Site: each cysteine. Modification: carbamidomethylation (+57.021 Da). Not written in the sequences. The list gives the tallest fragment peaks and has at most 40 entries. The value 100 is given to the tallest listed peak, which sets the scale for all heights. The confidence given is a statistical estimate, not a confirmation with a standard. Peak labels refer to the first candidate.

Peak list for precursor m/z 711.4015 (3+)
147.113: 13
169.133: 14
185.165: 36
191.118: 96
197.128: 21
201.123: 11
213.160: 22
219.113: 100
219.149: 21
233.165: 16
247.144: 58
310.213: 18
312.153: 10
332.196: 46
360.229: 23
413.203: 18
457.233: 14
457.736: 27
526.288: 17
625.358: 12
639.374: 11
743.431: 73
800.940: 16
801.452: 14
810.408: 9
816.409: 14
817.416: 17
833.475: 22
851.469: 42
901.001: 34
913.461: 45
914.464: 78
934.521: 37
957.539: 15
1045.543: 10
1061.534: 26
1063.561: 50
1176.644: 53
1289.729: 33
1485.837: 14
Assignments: y1 = 147.11 | y8 = 833.48 | y9 = 934.52 | y10 = 1063.56 | y11 = 1176.64 | y12 = 1289.73 | y14 = 1485.84 | y14++ = 743.43 | y15++ = 800.94 | y16++ = 851.47 | y17++ = 901.00 | y18++ = 957.54 | b2 = 219.11 | b3 = 332.20 | y10-H2O = 1045.54 | a2 = 191.12 | int PV-CO = 169.13 | int IV-CO = 185.17 | int PV = 197.13 | int VT = 201.12 | int IV = 213.16 | int PVL = 310.21 | int DPV = 312.15 | int FIV = 360.23 | int VTDP = 413.20
Proposed peptides:
  AFIVTDPVLLETGTAEKVTK (confidence 0.99)
Molecular formula: C97H162N22O31 | Calculated mass: 2131.1776 Da | Mass error: +2.4 ppm | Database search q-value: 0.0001 | Measured neutral mass: 2131.183 Da

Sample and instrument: Digest: trypsin.